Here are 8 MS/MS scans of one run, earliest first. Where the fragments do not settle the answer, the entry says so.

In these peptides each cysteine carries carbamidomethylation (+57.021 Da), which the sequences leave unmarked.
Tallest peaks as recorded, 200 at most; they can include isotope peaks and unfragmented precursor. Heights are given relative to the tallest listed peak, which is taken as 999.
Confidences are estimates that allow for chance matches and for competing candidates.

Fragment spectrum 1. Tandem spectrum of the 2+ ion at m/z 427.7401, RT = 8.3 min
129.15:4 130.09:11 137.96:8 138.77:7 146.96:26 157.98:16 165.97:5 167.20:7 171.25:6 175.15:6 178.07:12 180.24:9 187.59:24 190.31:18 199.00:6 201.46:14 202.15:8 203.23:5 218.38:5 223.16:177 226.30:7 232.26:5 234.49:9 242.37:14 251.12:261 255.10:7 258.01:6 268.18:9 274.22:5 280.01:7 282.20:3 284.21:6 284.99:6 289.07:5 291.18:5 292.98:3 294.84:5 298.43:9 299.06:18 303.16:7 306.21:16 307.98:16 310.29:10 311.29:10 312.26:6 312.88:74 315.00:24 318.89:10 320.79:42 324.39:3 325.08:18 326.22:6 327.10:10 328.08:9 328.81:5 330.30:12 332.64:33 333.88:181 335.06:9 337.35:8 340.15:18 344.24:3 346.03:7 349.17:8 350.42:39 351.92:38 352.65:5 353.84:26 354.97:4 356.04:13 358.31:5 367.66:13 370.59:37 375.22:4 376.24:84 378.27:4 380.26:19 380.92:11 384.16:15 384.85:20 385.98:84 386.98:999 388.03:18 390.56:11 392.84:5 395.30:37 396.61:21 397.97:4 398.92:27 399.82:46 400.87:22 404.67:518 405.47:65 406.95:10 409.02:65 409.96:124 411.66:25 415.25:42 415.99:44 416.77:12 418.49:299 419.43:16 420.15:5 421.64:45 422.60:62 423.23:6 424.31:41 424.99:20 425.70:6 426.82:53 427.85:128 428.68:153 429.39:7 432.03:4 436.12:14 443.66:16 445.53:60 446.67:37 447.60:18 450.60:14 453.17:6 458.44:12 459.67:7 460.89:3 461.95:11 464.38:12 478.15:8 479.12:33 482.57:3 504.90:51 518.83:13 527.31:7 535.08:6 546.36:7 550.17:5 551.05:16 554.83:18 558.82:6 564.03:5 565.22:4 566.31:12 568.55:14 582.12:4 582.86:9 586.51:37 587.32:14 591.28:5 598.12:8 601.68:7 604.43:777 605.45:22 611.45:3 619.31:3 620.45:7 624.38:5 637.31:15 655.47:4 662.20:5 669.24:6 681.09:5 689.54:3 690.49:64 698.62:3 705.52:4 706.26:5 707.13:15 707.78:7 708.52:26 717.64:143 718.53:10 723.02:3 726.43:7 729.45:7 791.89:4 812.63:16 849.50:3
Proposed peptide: HIVEASAK, very strong
Precursor mass error: -0.1 ppm
Backbone bonds with an ion: 4 of 7
Fragment ions:
146.96,y1
223.16,a2
251.12,b2
376.24,y4
418.49,prec-H2O++
604.43,y6
605.45,y6 13C
690.49,b7-H2O
708.52,b7
717.64,y7
718.53,y7 13C

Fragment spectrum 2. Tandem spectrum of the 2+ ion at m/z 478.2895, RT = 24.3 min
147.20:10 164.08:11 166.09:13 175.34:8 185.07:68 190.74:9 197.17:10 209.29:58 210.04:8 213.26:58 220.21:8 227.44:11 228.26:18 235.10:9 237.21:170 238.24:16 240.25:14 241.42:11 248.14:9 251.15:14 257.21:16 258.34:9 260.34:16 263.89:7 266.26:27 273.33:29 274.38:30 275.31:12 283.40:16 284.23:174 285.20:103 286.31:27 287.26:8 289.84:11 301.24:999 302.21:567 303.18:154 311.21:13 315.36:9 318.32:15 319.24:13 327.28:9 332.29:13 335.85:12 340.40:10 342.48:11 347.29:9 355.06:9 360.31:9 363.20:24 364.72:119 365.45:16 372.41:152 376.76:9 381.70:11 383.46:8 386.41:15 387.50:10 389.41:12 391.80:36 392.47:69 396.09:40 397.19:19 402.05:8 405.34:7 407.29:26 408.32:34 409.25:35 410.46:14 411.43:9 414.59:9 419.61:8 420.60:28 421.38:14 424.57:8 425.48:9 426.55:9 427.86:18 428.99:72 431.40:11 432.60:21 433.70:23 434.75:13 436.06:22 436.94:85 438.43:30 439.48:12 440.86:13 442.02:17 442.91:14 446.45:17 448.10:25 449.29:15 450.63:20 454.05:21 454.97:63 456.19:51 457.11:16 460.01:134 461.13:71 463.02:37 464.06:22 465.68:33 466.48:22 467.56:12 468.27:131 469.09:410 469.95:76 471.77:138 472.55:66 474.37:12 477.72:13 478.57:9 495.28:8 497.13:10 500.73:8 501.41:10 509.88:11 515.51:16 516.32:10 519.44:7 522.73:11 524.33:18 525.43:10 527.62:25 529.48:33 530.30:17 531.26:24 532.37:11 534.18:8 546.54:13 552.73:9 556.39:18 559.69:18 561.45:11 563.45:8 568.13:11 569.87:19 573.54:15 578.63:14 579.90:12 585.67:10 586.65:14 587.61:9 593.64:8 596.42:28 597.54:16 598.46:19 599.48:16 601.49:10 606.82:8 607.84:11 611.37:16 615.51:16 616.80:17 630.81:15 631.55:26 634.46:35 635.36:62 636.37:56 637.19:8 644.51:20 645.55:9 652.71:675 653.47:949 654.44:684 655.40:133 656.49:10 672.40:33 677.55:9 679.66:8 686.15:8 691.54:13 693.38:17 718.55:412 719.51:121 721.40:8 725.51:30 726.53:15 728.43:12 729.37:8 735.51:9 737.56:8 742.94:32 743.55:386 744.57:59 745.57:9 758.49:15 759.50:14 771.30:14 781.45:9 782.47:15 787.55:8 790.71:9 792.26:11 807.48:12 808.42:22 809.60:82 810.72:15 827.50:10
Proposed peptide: VIFQAIHK, strong
Precursor mass error: -0.7 ppm
Backbone bonds with an ion: 5 of 7
Fragment ions:
213.26,b2
266.26,y2-H2O
284.23,y2
372.41,y6++
468.27,y4
469.09,prec-H2O++
596.42,y5
672.40,b6
743.55,y6
744.57,y6 13C
809.60,b7
810.72,b7 13C

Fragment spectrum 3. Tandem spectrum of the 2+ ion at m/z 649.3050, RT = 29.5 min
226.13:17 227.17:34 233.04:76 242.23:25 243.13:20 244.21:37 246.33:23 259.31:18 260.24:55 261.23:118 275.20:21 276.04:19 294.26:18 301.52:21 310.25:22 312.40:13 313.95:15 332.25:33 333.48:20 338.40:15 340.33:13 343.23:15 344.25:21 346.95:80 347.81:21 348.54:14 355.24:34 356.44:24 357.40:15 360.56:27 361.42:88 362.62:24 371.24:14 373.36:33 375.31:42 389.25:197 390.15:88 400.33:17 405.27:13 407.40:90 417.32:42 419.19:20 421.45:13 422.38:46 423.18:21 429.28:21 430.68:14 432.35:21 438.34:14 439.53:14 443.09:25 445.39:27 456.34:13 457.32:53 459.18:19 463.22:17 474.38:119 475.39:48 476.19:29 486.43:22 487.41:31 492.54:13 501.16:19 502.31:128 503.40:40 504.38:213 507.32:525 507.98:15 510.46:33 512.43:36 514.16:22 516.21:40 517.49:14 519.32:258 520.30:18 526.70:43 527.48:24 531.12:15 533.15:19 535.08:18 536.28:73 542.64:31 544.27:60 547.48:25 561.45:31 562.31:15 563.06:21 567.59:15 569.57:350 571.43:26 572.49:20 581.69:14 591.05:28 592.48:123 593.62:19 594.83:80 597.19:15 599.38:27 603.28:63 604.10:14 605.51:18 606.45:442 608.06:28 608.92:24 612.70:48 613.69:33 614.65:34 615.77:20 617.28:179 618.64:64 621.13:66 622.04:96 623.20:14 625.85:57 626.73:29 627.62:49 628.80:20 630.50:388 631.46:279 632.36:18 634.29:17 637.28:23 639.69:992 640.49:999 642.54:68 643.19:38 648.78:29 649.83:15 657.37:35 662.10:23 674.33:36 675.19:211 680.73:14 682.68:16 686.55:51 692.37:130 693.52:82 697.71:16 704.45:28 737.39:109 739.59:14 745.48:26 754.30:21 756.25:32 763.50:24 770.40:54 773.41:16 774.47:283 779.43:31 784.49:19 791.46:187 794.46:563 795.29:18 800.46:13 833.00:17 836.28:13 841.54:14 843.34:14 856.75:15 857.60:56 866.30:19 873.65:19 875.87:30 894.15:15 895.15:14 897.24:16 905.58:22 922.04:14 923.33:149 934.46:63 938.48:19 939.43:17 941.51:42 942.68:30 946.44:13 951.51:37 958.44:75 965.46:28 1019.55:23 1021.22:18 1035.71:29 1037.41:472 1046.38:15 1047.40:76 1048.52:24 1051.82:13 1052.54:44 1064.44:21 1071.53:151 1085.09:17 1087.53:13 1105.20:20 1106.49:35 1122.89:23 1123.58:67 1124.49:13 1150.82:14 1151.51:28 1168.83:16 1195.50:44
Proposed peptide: LFNEGMVCTAR, very strong
Precursor mass error: -0.0 ppm
Backbone bonds with an ion: 9 of 10
Fragment ions:
261.23,b2
375.31,b3
504.38,b4
507.32,y4
519.32,y9++
544.27,b5-NH3
606.45,y5
640.49,prec-H2O++
674.33,b6-H2O
692.37,b6
737.39,y6
774.47,b7-NH3
791.46,b7
794.46,y7
795.29,y7 13C
923.33,y8
934.46,b8-NH3
951.51,b8
1019.55,y9-H2O
1037.41,y9
1052.54,b9
1106.49,b10-NH3
1123.58,b10
1124.49,b10 13C

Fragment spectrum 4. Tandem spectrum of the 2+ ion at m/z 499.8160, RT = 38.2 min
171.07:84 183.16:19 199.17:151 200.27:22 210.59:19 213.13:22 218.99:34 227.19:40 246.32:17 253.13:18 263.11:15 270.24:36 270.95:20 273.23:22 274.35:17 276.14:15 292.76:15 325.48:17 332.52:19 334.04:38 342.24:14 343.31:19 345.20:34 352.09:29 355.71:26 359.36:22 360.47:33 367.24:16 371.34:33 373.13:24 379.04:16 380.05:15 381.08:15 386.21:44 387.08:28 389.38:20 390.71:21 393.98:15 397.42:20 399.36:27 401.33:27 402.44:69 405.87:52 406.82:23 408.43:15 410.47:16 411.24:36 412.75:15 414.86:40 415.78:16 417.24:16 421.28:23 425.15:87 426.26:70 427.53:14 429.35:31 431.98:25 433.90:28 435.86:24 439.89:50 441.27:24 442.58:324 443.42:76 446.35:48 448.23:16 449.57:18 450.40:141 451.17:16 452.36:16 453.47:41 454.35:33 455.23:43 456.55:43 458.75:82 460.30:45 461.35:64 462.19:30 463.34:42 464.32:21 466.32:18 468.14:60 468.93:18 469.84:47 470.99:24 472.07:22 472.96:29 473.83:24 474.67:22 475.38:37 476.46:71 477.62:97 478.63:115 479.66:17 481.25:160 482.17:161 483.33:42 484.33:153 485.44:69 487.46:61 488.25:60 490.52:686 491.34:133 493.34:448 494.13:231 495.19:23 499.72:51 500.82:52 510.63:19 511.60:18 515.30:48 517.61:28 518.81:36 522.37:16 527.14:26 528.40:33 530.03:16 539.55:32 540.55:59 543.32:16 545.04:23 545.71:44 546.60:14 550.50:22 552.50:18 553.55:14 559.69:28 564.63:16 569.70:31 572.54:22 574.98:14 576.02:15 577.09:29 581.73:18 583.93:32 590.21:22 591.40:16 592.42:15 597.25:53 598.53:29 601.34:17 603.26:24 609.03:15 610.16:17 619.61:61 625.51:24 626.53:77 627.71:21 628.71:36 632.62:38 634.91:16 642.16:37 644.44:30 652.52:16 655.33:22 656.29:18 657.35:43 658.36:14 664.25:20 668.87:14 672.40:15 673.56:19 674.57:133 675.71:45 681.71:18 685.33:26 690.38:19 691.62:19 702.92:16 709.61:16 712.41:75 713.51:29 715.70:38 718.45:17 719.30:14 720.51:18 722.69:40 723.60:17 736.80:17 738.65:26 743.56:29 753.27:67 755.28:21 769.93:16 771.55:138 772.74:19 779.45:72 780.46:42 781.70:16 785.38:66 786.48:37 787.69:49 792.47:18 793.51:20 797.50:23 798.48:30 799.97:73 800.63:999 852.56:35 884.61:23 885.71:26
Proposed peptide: VVGDLIGVVK, very strong
Precursor mass error: +0.3 ppm
Backbone bonds with an ion: 5 of 9
Fragment ions:
171.07,a2
199.17,b2
345.20,y3
450.40,y9++
484.33,b5
490.52,prec-H2O++
800.63,y8
852.56,b9

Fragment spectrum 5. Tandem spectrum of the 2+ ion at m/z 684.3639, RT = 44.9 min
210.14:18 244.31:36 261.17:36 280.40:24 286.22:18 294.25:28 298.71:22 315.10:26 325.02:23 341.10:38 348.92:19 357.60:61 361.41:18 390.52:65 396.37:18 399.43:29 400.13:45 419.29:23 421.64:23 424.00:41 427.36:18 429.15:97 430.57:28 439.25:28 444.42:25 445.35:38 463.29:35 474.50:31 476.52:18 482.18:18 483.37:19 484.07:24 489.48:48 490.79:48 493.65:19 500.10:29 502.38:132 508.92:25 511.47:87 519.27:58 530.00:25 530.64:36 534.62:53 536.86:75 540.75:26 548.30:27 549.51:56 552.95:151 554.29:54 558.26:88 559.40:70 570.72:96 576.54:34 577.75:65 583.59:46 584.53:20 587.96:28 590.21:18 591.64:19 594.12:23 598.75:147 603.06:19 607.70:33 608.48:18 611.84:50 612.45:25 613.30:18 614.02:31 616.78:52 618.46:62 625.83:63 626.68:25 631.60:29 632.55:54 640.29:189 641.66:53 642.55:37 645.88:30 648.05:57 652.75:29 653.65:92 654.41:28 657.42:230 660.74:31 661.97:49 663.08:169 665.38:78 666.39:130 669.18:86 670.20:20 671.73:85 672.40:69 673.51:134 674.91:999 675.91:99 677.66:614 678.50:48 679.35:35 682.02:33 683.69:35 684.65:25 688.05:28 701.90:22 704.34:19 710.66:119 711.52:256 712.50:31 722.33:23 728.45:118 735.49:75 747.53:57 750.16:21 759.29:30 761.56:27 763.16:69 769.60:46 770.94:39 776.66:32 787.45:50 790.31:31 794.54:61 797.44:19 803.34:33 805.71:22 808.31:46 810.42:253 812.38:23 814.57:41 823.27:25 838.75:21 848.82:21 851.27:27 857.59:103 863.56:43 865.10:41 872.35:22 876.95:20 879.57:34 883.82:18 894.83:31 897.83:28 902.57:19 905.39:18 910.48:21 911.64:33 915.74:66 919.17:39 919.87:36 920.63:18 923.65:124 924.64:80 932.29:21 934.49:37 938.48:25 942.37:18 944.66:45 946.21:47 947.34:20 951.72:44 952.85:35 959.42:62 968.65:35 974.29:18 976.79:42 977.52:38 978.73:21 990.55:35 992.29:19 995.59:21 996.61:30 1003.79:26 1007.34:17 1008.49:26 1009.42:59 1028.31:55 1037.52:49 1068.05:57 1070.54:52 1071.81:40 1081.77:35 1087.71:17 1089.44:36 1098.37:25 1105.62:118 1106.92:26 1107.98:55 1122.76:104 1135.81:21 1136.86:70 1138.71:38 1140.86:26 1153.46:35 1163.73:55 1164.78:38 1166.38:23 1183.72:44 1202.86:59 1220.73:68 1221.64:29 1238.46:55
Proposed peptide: SPLFIVAESYGGK, very strong
Precursor mass error: -0.0 ppm
Backbone bonds with an ion: 8 of 12
Fragment ions:
261.17,y3
445.35,b4
511.47,y5
558.26,b5
640.29,y6
657.42,b6
674.91,prec-H2O++
711.52,y7
712.50,y7 13C
728.45,b7
810.42,y8
857.59,b8
923.65,y9
924.64,y9 13C
1070.54,y10
1183.72,y11

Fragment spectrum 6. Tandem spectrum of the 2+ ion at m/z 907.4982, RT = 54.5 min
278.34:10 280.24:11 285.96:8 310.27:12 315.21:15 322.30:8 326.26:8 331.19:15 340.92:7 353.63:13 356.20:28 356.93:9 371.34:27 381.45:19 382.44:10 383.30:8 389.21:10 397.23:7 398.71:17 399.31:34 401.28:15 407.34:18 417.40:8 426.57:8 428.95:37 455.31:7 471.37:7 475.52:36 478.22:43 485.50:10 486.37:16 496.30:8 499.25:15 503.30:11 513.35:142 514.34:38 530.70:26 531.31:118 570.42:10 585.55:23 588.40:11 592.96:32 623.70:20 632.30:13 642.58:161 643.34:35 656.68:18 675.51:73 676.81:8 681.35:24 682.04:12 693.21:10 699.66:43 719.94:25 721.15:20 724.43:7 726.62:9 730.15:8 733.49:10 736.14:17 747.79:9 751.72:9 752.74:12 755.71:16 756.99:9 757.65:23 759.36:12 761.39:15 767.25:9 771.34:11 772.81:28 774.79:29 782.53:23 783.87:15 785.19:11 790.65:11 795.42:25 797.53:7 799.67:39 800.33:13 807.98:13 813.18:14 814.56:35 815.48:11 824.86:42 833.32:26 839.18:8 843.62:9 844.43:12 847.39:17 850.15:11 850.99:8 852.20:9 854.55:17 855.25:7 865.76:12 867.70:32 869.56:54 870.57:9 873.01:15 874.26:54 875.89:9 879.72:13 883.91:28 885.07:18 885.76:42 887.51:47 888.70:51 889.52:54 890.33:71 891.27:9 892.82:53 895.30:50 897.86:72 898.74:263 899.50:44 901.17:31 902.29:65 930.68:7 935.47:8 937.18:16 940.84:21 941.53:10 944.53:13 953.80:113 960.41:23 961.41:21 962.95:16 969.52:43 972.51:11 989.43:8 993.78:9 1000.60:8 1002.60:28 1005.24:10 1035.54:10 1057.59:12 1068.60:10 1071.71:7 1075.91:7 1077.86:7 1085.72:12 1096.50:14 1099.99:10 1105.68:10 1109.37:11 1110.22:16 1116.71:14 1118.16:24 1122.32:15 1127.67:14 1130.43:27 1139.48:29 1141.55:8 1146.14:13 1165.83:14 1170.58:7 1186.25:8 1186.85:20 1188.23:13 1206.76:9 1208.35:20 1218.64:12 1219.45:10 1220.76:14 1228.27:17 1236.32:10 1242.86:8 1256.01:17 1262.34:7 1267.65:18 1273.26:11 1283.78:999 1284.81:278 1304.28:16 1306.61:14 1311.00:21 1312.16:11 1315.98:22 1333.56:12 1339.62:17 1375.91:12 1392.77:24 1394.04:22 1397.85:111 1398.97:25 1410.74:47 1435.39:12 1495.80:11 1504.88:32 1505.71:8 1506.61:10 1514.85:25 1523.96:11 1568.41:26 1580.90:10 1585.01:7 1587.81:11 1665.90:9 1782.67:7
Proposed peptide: ESSLNPPTTIVSIALGSK, very strong
Precursor mass error: -0.8 ppm
Backbone bonds with an ion: 7 of 17
Fragment ions:
399.31,b4-H2O
513.35,b5-H2O
531.31,b5
642.58,y13++
675.51,y7
799.67,y16++
869.56,y9-H2O
887.51,y9
898.74,prec-H2O++
1139.48,b11
1186.85,y12
1283.78,y13
1284.81,y13 13C
1392.77,b14-H2O
1397.85,y14
1398.97,y14 13C
1410.74,b14

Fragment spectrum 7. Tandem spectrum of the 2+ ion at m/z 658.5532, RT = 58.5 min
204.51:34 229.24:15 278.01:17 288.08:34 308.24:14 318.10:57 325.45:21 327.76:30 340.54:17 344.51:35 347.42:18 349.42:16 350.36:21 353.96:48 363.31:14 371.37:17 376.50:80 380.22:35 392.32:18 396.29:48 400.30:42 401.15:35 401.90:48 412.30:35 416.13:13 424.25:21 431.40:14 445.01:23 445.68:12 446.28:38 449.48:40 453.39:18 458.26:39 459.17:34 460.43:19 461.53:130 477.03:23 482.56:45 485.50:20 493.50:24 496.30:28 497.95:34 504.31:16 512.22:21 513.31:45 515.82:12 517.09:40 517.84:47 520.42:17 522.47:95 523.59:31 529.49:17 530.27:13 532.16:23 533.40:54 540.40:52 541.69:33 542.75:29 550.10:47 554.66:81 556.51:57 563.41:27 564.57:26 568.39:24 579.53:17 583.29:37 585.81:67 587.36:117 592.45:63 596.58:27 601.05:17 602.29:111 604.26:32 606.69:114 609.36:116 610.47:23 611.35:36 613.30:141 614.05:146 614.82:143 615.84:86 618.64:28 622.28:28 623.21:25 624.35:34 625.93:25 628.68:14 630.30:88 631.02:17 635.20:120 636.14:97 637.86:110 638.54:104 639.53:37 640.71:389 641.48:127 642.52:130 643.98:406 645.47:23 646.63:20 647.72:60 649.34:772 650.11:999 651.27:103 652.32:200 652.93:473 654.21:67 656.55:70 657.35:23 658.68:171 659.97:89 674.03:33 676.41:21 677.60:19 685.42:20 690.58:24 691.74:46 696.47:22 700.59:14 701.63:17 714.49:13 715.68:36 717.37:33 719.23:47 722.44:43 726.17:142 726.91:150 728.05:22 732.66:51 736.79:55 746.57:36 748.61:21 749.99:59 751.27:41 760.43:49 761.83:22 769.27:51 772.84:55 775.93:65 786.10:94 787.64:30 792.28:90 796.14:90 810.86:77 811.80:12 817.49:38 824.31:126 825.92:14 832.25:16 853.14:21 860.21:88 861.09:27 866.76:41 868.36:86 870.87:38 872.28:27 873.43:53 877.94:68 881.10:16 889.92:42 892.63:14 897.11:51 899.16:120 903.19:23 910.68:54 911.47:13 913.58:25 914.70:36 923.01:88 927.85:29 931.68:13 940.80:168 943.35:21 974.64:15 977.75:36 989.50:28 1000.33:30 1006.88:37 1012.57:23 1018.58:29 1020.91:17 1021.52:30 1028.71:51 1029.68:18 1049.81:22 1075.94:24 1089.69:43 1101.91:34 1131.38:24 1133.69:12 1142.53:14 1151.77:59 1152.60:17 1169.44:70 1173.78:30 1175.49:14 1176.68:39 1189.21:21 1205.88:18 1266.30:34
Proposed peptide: no peptide assigned

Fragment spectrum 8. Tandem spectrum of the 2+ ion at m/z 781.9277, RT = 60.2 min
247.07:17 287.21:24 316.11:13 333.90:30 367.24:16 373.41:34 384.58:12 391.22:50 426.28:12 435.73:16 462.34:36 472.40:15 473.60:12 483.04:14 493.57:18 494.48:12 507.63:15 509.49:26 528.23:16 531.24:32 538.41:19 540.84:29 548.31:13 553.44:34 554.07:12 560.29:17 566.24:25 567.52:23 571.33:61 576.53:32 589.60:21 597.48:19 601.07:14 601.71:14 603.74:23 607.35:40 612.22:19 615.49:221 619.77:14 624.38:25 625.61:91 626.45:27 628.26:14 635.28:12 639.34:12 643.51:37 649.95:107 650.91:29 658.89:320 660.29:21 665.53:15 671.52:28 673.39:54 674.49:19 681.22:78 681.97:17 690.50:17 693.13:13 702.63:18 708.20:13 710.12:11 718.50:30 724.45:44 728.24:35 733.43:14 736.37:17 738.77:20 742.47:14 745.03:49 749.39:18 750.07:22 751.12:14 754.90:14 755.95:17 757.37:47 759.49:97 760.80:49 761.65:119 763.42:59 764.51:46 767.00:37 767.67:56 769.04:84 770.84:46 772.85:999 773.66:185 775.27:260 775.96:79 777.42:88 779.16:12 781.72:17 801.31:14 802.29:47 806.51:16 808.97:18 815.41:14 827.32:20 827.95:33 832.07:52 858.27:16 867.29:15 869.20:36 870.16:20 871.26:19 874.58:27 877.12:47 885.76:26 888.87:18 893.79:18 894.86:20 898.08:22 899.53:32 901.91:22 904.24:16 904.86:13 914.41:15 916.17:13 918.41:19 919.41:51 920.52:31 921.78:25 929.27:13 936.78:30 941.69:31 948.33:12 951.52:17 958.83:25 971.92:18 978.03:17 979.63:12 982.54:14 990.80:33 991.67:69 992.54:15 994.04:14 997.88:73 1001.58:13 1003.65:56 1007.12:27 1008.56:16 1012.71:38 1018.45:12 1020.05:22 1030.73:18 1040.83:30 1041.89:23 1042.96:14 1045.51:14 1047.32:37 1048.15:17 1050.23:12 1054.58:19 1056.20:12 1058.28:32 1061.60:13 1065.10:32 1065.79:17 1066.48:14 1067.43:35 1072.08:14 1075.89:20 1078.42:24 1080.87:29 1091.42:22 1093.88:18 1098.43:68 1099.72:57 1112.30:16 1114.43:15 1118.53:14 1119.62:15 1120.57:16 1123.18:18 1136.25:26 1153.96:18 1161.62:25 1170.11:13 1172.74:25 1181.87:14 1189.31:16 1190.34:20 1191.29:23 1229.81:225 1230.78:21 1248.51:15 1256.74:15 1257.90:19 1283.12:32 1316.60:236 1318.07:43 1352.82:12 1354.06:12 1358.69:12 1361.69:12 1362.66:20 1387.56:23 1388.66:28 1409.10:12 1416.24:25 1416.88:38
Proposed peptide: VFSPEEISAMVLIK, strong
Precursor mass error: -1.1 ppm
Backbone bonds with an ion: 7 of 13
Fragment ions:
373.41,y3
615.49,y11++
649.95,y12-H2O++
658.89,y12++
671.52,b6-H2O
761.65,y7
772.85,prec-H2O++
874.58,y8
1003.65,y9
1172.74,b11-H2O
1229.81,y11
1230.78,y11 13C
1316.60,y12
1416.88,b13

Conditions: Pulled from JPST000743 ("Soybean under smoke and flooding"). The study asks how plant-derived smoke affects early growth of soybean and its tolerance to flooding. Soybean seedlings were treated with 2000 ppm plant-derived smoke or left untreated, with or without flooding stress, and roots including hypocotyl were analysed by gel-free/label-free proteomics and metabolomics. Gel-free/label-free proteomics of soybean root including hypocotyl; protein extraction, tryptic digestion, nanoLC-MS/MS on an LTQ Orbitrap. Sample conditions: organism: Glycine max. The peptides come from proteins digested with trypsin. Instrument = LTQ Orbitrap. Fragments were measured at unit resolution, so match them within 0.5 m/z.